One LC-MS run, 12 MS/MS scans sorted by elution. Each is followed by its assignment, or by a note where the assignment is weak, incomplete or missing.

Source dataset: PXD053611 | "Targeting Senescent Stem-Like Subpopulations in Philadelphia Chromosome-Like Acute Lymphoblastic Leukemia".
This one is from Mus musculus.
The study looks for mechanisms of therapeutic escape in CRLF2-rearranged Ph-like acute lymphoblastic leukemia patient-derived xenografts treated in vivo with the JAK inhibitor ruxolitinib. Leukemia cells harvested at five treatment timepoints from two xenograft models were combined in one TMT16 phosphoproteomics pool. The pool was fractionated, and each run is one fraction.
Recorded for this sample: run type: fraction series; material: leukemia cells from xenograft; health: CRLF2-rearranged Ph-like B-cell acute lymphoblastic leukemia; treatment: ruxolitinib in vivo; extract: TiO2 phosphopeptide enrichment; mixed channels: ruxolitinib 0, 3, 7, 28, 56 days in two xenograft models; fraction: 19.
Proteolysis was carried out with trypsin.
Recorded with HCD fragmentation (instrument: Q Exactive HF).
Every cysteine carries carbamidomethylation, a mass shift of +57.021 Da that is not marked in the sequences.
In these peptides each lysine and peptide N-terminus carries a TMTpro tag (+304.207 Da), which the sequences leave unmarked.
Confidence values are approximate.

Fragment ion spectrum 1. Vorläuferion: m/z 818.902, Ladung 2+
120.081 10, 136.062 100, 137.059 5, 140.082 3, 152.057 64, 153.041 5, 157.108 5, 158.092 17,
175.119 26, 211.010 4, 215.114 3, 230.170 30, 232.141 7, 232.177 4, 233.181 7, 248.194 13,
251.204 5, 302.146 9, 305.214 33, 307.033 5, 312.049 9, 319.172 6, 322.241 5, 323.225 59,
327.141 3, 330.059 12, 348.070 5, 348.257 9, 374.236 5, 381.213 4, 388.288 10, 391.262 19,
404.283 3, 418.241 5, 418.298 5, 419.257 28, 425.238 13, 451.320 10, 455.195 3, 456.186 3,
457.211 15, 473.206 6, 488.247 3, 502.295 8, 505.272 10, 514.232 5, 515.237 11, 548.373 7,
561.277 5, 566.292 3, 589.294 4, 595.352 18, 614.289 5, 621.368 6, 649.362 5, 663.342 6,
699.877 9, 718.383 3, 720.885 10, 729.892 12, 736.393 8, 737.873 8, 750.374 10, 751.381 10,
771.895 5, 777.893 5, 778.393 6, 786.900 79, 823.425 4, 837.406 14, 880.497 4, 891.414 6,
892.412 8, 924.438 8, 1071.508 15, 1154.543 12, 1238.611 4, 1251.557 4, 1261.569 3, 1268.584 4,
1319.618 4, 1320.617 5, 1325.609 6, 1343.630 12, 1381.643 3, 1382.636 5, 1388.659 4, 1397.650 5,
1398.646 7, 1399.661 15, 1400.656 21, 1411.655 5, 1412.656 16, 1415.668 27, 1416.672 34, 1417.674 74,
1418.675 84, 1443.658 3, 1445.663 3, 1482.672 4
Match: NM[+15.9949]FSSSGTSVSGR 99%
Fragment matches: [(120.08, "Imm-F"), (157.11, "y1-18"), (158.09, "y1-17"), (175.12, "y1"), (215.11, "y2-17"), (232.14, "y2"), (302.15, "y3-17"), (305.21, "intact tag"), (319.17, "y3"), (391.26, "a1"), (418.24, "y4"), (419.26, "b1"), (488.25, "y5-17"), (502.30, "b2-64"), (505.27, "y5"), (566.29, "b2"), (589.29, "y6-17"), (649.36, "b3-64"), (663.34, "y7"), (736.39, "b4-64"), (750.37, "y8"), (786.90, "prec-64^2+"), (823.43, "b5-64"), (837.41, "y9"), (924.44, "y10"), (1071.51, "y11"), (1154.54, "y12-64"), (1445.66, "b12-17")]

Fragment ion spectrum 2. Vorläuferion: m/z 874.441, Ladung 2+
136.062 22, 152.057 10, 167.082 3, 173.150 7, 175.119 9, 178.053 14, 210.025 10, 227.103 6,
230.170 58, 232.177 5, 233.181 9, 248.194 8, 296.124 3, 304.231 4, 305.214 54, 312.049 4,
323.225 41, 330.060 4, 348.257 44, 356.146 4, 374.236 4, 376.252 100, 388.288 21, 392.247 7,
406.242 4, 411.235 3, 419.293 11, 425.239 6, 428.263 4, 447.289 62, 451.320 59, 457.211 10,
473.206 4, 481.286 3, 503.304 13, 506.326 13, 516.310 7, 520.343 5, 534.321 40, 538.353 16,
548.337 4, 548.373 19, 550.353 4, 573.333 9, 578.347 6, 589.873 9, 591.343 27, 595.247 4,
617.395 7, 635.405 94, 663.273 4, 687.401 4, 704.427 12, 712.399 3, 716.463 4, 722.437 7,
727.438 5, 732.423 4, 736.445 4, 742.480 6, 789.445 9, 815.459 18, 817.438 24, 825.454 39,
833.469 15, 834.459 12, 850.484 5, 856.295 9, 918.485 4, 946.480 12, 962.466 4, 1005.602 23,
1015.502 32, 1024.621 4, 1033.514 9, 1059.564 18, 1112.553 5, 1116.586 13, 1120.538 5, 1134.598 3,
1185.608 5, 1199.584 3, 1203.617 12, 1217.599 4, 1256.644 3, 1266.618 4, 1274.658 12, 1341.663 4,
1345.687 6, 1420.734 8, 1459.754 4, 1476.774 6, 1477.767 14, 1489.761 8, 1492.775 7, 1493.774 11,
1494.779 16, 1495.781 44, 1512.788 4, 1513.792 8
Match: AASGPEES[+79.9663]PSK 99%
Fragment matches: [(227.10, "PE internal"), (305.21, "intact tag"), (348.26, "a1"), (356.15, "PEE internal"), (376.25, "b1"), (419.29, "a2"), (447.29, "b2"), (451.32, "y1"), (506.33, "a3"), (516.31, "b3-18"), (520.34, "y2-18"), (534.32, "b3"), (538.35, "y2"), (573.33, "b4-18"), (591.34, "b4"), (617.40, "y3-18"), (635.41, "y3"), (704.43, "y4-98"), (789.45, "a6"), (817.44, "b6"), (825.45, "prec-98^2+"), (833.47, "y5-98"), (918.49, "a7"), (946.48, "b7"), (1015.50, "b8-98"), (1059.56, "y7-98"), (1112.55, "b9-98"), (1116.59, "y8-98"), (1199.58, "b10-98"), (1203.62, "y9-98"), (1274.66, "y10-98")]

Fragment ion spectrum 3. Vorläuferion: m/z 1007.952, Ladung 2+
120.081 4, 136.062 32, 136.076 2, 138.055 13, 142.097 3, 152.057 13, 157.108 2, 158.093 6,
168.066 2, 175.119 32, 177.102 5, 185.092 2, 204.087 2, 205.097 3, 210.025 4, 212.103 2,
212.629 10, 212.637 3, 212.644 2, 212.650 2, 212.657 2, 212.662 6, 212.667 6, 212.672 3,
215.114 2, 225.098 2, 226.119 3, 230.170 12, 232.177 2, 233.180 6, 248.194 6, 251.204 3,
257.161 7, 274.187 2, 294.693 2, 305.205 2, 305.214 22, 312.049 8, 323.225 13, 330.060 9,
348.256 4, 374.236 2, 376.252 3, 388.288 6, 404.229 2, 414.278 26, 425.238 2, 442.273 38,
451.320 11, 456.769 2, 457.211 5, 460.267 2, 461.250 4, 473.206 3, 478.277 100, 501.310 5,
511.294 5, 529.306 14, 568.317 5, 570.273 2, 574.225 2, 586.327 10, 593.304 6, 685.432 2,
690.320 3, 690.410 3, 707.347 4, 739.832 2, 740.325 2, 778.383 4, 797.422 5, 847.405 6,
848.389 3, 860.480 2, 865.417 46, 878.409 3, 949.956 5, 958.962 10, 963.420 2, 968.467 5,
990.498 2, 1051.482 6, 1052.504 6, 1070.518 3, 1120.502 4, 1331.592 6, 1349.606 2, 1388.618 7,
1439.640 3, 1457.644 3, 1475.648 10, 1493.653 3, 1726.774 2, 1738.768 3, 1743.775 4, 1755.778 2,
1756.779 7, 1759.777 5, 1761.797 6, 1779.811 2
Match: HSGPNS[+79.9663]ADSANDGFVR 99%
Fragment matches: [(120.08, "Imm-F"), (157.11, "y1-18"), (158.09, "y1-17"), (175.12, "y1"), (177.10, "GF-28 internal"), (205.10, "GF internal"), (212.10, "PN internal"), (257.16, "y2-17"), (274.19, "y2"), (305.21, "intact tag"), (404.23, "y3-17"), (414.28, "a1"), (442.27, "b1"), (460.27, "y4-18"), (461.25, "y4-17"), (478.28, "y4"), (501.31, "a2"), (511.29, "b2-18"), (529.31, "b2"), (568.32, "b3-18"), (570.27, "b9-98^2+"), (586.33, "b3"), (593.30, "y5"), (690.32, "y6-17"), (707.35, "y6"), (778.38, "y7"), (797.42, "b5"), (847.41, "y8-18"), (848.39, "y8-17"), (865.42, "y8"), (958.96, "prec-98^2+"), (963.42, "y9-17"), (1051.48, "y10"), (1052.50, "b8-98"), (1120.50, "y11-98"), (1331.59, "y13-98"), (1388.62, "y14-98"), (1439.64, "b12-98"), (1475.65, "y15-98")]

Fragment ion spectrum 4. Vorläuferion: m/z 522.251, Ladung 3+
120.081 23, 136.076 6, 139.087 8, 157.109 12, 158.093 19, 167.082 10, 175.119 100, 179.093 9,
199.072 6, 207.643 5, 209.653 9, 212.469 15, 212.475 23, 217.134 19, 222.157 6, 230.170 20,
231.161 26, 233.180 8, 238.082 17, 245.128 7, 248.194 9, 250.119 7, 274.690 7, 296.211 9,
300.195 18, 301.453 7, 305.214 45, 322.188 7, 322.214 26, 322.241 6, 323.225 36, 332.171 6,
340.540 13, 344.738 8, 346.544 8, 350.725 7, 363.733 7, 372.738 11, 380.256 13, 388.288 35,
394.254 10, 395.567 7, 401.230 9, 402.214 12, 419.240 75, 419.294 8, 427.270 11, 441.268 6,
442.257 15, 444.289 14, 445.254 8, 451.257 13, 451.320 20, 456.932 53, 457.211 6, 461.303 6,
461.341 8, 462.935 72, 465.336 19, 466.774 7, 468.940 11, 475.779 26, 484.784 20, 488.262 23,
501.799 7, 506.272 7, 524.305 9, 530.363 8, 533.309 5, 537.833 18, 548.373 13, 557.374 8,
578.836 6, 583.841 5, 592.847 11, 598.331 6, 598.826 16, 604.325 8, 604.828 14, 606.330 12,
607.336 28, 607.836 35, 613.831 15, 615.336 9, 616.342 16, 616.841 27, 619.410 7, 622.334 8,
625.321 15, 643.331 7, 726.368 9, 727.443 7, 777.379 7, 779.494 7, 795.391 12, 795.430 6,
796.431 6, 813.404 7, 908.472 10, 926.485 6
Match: RLS[+79.9663]THS[+79.9663]PFR 98%
Fragment matches: [(120.08, "Imm-F"), (157.11, "y1-18"), (158.09, "y1-17"), (175.12, "y1"), (231.16, "b1^2+"), (305.21, "intact tag"), (322.19, "y2"), (322.21, "b3-98^2+"), (372.74, "b4-98^2+"), (401.23, "y3-18"), (402.21, "y3-17"), (419.24, "y3"), (441.27, "b5-98^2+"), (488.26, "y4-98"), (557.37, "b2-17"), (625.32, "y5-98"), (726.37, "y6-98")]

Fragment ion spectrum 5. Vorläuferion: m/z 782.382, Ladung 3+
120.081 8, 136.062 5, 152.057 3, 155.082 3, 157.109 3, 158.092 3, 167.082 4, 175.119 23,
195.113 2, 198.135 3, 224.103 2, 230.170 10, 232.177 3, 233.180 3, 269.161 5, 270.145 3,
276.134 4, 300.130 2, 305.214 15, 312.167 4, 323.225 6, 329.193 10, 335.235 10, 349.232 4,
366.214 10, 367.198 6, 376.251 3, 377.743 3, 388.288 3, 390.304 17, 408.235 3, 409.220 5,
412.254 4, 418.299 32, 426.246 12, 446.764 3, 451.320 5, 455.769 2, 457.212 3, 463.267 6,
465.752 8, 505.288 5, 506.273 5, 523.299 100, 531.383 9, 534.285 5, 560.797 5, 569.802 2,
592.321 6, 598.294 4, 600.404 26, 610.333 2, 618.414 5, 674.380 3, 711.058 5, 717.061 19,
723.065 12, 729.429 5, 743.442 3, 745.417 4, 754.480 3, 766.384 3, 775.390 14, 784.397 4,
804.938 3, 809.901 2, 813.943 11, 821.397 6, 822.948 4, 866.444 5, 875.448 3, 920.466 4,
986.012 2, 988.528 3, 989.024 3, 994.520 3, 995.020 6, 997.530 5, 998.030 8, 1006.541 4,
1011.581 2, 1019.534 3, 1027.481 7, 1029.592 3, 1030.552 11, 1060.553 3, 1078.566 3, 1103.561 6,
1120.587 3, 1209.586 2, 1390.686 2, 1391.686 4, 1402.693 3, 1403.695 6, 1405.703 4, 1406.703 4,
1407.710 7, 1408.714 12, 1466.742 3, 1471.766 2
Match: IIS[+79.9663]PGSSTPSSTRS[+79.9663]PPPGR 60%; alternatively IIS[+79.9663]PGSSTPS[+79.9663]STRSPPPGR 15%; alternatively IIS[+79.9663]PGSSTPSS[+79.9663]TRSPPPGR 15%; alternatively IIS[+79.9663]PGSSTPSST[+79.9663]RSPPPGR 5%
Fragment matches, assuming the first: [(155.08, "PG internal"), (157.11, "y1-18"), (158.09, "y1-17"), (175.12, "y1"), (195.11, "PP internal"), (305.21, "intact tag"), (312.17, "y3-17"), (329.19, "y3"), (390.30, "a1"), (408.24, "y4-18"), (409.22, "y4-17"), (418.30, "b1"), (426.25, "y4"), (506.27, "y5-17"), (523.30, "y5"), (531.38, "b2"), (560.80, "y11-98^2+"), (592.32, "y6-98"), (600.40, "b3-98"), (754.48, "b5-98"), (775.39, "y16-98^2+"), (1029.59, "b8-98"), (1120.59, "y11-98")]

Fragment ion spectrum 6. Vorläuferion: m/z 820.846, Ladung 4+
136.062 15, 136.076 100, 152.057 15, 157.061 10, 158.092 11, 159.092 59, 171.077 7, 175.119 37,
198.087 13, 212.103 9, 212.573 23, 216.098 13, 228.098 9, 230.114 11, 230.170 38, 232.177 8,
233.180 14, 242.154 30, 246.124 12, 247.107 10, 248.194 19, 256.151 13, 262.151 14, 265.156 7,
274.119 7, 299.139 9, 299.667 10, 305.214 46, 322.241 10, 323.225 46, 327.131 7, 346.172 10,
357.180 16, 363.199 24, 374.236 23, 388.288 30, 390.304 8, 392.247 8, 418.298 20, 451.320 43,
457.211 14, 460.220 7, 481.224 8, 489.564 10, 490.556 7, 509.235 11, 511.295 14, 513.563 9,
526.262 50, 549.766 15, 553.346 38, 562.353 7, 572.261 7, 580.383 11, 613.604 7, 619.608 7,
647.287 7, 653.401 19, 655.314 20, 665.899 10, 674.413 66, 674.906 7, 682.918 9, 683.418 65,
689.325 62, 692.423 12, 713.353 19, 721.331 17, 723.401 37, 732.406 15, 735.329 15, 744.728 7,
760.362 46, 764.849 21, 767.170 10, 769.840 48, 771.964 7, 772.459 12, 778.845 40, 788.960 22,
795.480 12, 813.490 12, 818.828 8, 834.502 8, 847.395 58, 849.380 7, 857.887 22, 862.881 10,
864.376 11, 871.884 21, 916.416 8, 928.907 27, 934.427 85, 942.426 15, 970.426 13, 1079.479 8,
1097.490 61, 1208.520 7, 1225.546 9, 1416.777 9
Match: S[+79.9663]HSDNDRPNCSWNTQYSSAYYTSR 50%; alternatively SHS[+79.9663]DNDRPNCSWNTQYSSAYYTSR 50%
Fragment matches, assuming the first: [(136.08, "Imm-Y"), (158.09, "y1-17"), (159.09, "Imm-W"), (175.12, "y1"), (198.09, "NT-18 internal"), (212.10, "PN internal"), (216.10, "NT internal"), (230.11, "TQ internal"), (246.12, "SW-28 internal"), (256.15, "b2-98^2+"), (262.15, "y2"), (274.12, "SW internal"), (299.14, "YY-28 internal"), (299.67, "b3-98^2+"), (305.21, "intact tag"), (327.13, "YY internal"), (346.17, "y3-17"), (357.18, "b4-98^2+"), (363.20, "y3"), (509.24, "y4-17"), (511.30, "b2-98"), (526.26, "y4"), (549.77, "b7-98^2+"), (647.29, "b8^2+"), (655.31, "b9-98^2+"), (689.33, "y5"), (713.35, "b4-98"), (735.33, "b10-98^2+"), (760.36, "y6"), (778.85, "b11-98^2+"), (818.83, "b11-18^2+"), (847.40, "y7"), (871.88, "b12-98^2+"), (916.42, "y8-18"), (928.91, "b13-98^2+"), (934.43, "y8"), (942.43, "b6-98"), (1079.48, "y9-18"), (1097.49, "y9"), (1208.52, "y10-17"), (1225.55, "y10")]

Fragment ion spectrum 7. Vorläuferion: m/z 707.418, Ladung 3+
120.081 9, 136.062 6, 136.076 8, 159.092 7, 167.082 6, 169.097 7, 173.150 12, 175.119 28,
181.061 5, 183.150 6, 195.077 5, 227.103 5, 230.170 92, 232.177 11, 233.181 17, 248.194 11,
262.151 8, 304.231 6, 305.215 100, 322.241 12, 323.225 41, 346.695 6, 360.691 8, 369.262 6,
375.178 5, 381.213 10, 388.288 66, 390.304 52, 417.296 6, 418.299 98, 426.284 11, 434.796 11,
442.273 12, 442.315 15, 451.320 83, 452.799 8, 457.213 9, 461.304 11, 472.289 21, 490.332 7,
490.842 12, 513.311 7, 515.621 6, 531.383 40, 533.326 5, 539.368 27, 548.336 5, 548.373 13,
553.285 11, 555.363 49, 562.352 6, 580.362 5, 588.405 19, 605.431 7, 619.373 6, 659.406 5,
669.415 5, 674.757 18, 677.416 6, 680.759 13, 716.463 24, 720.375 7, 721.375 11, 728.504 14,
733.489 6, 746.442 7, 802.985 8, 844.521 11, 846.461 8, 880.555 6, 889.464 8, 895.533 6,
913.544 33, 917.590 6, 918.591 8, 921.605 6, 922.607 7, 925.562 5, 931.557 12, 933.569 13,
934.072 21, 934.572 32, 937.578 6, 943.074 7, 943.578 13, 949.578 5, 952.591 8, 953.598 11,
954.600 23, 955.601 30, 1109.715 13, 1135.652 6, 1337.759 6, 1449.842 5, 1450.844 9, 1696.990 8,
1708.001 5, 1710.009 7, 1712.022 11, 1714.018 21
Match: ILGQQS[+79.9663]PEKK 99%
Fragment matches: [(305.22, "intact tag"), (390.30, "a1"), (418.30, "b1"), (442.32, "y2^2+"), (451.32, "y1"), (531.38, "b2"), (555.36, "y4^2+"), (588.41, "b3"), (659.41, "PEK internal"), (674.76, "prec-98^3+"), (716.46, "b4"), (746.44, "y8-98^2+"), (802.99, "y9-98^2+"), (844.52, "b5"), (913.54, "b6-98"), (1109.72, "y4")]

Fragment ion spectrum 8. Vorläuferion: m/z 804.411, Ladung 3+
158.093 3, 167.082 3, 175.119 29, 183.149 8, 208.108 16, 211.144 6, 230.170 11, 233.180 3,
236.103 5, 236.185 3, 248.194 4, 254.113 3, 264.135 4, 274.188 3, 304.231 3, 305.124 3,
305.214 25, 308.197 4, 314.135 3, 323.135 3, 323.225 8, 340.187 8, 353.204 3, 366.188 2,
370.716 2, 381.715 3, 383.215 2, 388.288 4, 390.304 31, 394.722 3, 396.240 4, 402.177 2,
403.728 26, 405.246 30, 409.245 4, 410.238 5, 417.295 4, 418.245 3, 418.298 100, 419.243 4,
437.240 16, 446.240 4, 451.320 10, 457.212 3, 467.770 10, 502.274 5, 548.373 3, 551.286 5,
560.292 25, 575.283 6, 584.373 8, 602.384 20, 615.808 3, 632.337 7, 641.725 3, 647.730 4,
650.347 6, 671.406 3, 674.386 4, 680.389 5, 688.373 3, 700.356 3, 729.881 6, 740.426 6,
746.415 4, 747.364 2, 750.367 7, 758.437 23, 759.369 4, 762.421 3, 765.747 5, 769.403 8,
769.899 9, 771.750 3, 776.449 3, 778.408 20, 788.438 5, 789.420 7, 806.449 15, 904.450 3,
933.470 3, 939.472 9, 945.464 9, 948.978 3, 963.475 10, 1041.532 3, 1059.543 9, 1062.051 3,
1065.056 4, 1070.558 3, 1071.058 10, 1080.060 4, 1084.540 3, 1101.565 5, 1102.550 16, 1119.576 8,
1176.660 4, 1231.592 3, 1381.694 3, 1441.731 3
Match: LPSSS[+79.9663]PPLEPTDTSVTSRR 85%; alternatively LPSS[+79.9663]SPPLEPTDTSVTSRR 10%
Fragment matches, assuming the first: [(158.09, "y1-17"), (175.12, "y1"), (183.15, "PL-28 internal"), (211.14, "PL internal"), (305.21, "intact tag"), (308.20, "PPL internal"), (314.14, "PTD internal"), (340.19, "PLE internal"), (353.20, "y6^2+"), (390.30, "a1"), (394.72, "y7-18^2+"), (403.73, "y7^2+"), (418.30, "b1"), (437.24, "PPLE internal"), (502.27, "y4-17"), (551.29, "y10-18^2+"), (560.29, "y10^2+"), (584.37, "b3-18"), (602.38, "b3"), (615.81, "y11-18^2+"), (671.41, "b4-18"), (688.37, "y6-17"), (729.88, "y13^2+"), (758.44, "b5-98"), (769.40, "y14-18^2+"), (769.90, "y14-17^2+"), (771.75, "prec-98^3+"), (778.41, "y14^2+"), (788.44, "y7-18"), (789.42, "y7-17"), (806.45, "y7"), (904.45, "y8-17"), (1101.57, "y10-18"), (1102.55, "y10-17"), (1119.58, "y10"), (1231.59, "y11-17"), (1441.73, "y13-17")]

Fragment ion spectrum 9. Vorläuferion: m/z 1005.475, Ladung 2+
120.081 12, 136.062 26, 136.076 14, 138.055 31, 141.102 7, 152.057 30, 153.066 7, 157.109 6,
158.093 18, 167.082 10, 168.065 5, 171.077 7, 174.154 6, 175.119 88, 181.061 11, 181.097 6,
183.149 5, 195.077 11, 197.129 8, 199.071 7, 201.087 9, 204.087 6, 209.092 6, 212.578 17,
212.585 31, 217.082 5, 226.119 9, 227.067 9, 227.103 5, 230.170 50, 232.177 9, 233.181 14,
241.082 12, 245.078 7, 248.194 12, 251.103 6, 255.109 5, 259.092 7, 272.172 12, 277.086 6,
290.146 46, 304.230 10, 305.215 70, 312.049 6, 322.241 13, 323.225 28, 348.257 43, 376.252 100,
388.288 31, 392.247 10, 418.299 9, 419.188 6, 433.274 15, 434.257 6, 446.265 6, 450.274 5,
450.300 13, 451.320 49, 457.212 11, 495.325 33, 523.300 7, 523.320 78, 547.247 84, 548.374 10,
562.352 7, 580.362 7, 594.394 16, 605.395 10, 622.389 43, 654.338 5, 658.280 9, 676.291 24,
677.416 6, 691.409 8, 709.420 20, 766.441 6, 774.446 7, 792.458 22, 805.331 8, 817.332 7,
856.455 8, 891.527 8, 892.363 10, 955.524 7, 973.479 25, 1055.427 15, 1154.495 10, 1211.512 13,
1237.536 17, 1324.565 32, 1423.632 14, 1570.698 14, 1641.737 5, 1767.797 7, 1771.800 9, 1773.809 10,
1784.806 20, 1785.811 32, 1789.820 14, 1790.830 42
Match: AFVSM[+15.9949]VYSEEGAEDR 99%
Fragment matches: [(120.08, "Imm-F"), (136.08, "Imm-Y"), (157.11, "y1-18"), (158.09, "y1-17"), (175.12, "y1"), (290.15, "y2"), (305.22, "intact tag"), (348.26, "a1"), (376.25, "b1"), (419.19, "y3"), (495.33, "a2"), (523.32, "b2"), (547.25, "y5"), (594.39, "a3"), (622.39, "b3"), (658.28, "y6-18"), (676.29, "y6"), (691.41, "b4-18"), (709.42, "b4"), (792.46, "b5-64"), (805.33, "y7"), (856.46, "b5"), (891.53, "b6-64"), (892.36, "y8"), (955.52, "b6"), (973.48, "prec-64^2+"), (1055.43, "y9"), (1154.50, "y10"), (1237.54, "y11-64"), (1324.57, "y12-64"), (1423.63, "y13-64"), (1570.70, "y14-64")]

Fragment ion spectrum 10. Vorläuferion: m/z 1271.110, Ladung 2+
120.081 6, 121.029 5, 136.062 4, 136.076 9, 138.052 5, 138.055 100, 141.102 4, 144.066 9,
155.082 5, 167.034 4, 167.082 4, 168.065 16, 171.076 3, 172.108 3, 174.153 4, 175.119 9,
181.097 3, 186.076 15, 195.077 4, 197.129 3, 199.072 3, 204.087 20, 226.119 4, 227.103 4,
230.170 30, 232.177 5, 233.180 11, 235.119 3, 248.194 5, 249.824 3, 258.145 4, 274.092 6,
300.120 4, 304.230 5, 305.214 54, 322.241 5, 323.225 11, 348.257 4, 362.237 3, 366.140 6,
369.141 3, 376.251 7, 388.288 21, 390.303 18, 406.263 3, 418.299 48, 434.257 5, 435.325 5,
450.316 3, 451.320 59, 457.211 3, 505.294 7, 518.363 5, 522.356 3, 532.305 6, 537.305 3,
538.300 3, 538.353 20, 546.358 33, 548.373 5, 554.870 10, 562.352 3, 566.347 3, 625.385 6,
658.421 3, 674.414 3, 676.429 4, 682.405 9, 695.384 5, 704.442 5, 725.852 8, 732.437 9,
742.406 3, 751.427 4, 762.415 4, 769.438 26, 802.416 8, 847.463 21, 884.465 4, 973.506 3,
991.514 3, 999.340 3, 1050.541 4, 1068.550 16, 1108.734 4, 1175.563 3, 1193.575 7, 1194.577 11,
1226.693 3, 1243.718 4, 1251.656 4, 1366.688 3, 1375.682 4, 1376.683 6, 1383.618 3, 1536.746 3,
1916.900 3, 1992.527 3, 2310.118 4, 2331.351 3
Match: LQWDGSSDLS[+79.9663]PSDSGSSK 98%
Fragment matches: [(300.12, "PSD internal"), (305.21, "intact tag"), (390.30, "a1"), (418.30, "b1"), (451.32, "y1"), (518.36, "a2"), (538.35, "y2"), (546.36, "b2"), (625.39, "y3"), (682.41, "y4"), (704.44, "a3"), (732.44, "b3"), (751.43, "y5-18"), (769.44, "y5"), (847.46, "b4"), (884.47, "y6"), (973.51, "b6-18"), (991.51, "b6"), (1050.54, "y8-18"), (1068.55, "y8"), (1175.56, "b8-18"), (1193.58, "b8"), (1375.68, "b10-98"), (1376.68, "b10-98 M+1")]

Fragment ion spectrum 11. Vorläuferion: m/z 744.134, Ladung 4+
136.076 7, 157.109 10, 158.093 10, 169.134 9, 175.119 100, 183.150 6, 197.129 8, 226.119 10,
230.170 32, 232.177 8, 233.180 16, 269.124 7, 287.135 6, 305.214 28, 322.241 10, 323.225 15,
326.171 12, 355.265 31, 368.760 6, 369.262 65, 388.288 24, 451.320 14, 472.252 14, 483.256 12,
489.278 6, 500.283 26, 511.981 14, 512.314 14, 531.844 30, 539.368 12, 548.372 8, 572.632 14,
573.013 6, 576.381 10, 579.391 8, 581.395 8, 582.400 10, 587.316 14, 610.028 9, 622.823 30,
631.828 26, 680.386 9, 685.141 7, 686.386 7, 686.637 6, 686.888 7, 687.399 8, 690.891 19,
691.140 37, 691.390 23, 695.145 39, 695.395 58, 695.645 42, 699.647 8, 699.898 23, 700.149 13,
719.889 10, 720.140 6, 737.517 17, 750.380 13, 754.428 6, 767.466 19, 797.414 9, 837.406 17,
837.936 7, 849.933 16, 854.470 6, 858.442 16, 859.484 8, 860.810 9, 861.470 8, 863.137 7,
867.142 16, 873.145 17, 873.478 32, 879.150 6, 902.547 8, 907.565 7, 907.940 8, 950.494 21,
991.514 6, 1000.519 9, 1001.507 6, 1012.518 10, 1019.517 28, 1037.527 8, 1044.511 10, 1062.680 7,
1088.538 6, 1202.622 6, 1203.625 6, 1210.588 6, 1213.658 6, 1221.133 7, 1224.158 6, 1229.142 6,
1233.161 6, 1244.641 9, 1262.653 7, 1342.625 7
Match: KPIDS[+79.9663]LRDS[+79.9663]RSLSYSPVER 60%; alternatively KPIDS[+79.9663]LRDSRS[+79.9663]LSYSPVER 25%; alternatively KPIDSLRDS[+79.9663]RS[+79.9663]LSYSPVER 15%
Fragment matches, assuming the first: [(136.08, "Imm-Y"), (157.11, "y1-18"), (158.09, "y1-17"), (175.12, "y1"), (287.14, "y2-17"), (305.21, "intact tag"), (326.17, "PID internal"), (369.26, "b1^2+"), (483.26, "y4-17"), (500.28, "y4"), (531.84, "b4^2+"), (587.32, "y5"), (631.83, "y11-98^2+"), (737.52, "b1"), (750.38, "y6"), (837.41, "y7"), (950.49, "y8"), (1012.52, "b11^2+"), (1019.52, "y9-18"), (1037.53, "y9"), (1062.68, "b4"), (1262.65, "y11-98"), (1342.63, "y11-18")]

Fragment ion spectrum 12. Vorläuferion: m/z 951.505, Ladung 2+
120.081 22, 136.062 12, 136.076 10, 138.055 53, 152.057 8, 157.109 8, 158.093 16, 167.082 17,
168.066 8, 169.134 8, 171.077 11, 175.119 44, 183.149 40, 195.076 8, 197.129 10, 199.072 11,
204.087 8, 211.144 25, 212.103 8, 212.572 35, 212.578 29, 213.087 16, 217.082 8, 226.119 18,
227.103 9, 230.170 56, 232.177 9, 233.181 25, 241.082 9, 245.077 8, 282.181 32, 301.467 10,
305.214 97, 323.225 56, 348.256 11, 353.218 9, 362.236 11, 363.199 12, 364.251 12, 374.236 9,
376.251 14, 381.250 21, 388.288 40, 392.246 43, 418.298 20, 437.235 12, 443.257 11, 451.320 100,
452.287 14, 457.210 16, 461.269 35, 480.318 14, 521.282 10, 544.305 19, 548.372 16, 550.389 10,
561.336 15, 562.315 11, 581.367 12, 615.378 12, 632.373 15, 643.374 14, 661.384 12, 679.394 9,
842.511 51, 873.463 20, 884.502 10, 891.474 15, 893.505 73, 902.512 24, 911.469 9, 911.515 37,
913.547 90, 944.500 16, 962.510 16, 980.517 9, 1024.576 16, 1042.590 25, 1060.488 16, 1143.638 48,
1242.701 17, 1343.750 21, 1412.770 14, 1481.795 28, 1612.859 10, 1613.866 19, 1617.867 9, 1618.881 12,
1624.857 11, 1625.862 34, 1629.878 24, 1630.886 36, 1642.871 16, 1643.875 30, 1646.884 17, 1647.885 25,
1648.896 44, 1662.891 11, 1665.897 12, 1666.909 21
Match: SS[+79.9663]TVTEAPIAVVTSR 85%
Fragment matches: [(157.11, "y1-18"), (158.09, "y1-17"), (175.12, "y1"), (282.18, "API internal"), (305.21, "intact tag"), (353.22, "APIA internal"), (363.20, "y3"), (364.25, "a1"), (381.25, "PIAV internal"), (392.25, "b1"), (461.27, "b2-98"), (480.32, "PIAVV internal"), (544.31, "y5-17"), (561.34, "y5"), (562.32, "b3-98"), (581.37, "PIAVVT internal"), (632.37, "y6"), (661.38, "b4-98"), (842.51, "y8"), (891.47, "b6-98"), (902.51, "prec-98^2+"), (913.55, "y9"), (962.51, "b7-98"), (1024.58, "y10-18"), (1042.59, "y10"), (1060.49, "b7"), (1143.64, "y11"), (1242.70, "y12"), (1343.75, "y13"), (1412.77, "y14-98")]